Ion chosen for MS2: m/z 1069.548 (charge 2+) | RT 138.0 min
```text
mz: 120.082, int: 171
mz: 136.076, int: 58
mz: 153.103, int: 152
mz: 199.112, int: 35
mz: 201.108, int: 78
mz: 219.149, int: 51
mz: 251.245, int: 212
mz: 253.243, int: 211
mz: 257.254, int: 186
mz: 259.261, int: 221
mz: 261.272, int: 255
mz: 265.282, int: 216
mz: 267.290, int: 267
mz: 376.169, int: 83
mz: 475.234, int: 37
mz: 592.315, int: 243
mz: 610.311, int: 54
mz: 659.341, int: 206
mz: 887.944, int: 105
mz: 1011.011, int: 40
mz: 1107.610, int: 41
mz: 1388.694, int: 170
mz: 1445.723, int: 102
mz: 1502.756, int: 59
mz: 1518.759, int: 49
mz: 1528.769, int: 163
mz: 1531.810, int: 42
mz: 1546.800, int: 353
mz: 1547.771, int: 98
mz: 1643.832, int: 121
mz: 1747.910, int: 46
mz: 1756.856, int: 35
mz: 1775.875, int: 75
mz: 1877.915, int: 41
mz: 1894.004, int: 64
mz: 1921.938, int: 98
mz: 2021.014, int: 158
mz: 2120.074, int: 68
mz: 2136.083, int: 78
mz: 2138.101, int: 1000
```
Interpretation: (tmtpro)-GHVFEESQVAGTPMFVV (99%)
Modified residues: a TMTpro tag on the N-terminus
Formula: C91[13C]7H149N21[15N]2O28S
Bond coverage: 8 of 16
Neutral mass: 2137.081 Da
Order not fixed by the main ion series: G1-V9
Fragment matches: 2138.10 -> parent, 1546.80 -> b(12), 592.32 -> y(5), 659.34 -> b(9)^2, 120.08 -> imm F, 1388.69 -> b(10), 1528.77 -> b(12)-H2O, 2021.01 -> b(16), 1643.83 -> b(13), 887.94 -> b(14)^2, 1445.72 -> b(11), 1921.94 -> b(15), 376.17 -> internal PMF, 1011.01 -> b(16)^2, 475.23 -> internal PMFV, 1756.86 -> b(14)-H2O

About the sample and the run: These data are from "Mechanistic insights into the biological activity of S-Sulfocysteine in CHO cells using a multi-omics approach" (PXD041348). The origin of the sample is Cricetulus griseus. Sample details: run type: fraction series; strain: CHO-K1 GS; material: cells; extract: tryptic peptides, high pH reversed-phase fraction; fraction: fraction 3. Peptides were generated by digestion with trypsin. Data acquired on timsTOF Pro.